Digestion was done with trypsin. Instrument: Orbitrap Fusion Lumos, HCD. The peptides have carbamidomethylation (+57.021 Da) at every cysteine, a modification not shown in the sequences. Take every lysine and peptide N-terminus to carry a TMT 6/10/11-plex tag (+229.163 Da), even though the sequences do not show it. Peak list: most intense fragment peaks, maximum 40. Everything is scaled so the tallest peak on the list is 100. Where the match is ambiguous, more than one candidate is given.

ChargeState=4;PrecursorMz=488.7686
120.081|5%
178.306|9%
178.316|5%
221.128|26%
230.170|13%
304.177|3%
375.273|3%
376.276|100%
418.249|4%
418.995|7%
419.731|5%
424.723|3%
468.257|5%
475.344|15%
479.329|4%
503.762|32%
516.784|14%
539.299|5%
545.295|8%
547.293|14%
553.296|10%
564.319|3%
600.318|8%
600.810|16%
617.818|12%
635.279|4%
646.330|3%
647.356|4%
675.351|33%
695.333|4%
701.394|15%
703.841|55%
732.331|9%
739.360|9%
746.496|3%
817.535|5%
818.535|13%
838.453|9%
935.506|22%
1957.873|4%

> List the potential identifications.
STEQPPHVEGDAVK (0.99)

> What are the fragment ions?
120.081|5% [none]
178.306|9% [none]
178.316|5% [none]
221.128|26% [none]
230.170|13% [intact tag]
304.177|3% [none]
375.273|3% [none]
376.276|100% [y1]
418.249|4% [b2]
418.995|7% [none]
419.731|5% [none]
424.723|3% [none]
468.257|5% [none]
475.344|15% [y2]
479.329|4% [none]
503.762|32% [b7++]
516.784|14% [none]
539.299|5% [none]
545.295|8% [none]
547.293|14% [b3]
553.296|10% [b8++]
564.319|3% [none]
600.318|8% [none]
600.810|16% [none]
617.818|12% [b9++]
635.279|4% [internal-PHVEGD]
646.330|3% [b10++]
647.356|4% [a4]
675.351|33% [b4]
695.333|4% [b11-NH3++]
701.394|15% [none]
703.841|55% [b11++]
732.331|9% [none]
739.360|9% [b12++]
746.496|3% [none]
817.535|5% [none]
818.535|13% [none]
838.453|9% [none]
935.506|22% [none]
1957.873|4% [none]

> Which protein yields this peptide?
Chloroplast stem-loop binding protein of 41 kDa a, chloroplastic (CSP41A, Q9LYA9), residues 198 to 211 (shared; other genes: 3).

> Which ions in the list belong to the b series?
b2, b3, b4, b7, b8, b9, b10, b11 and b12.

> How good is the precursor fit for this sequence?
The error is +1.9 ppm, given a calculated m/z of 488.7677.

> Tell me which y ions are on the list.
y1 and y2.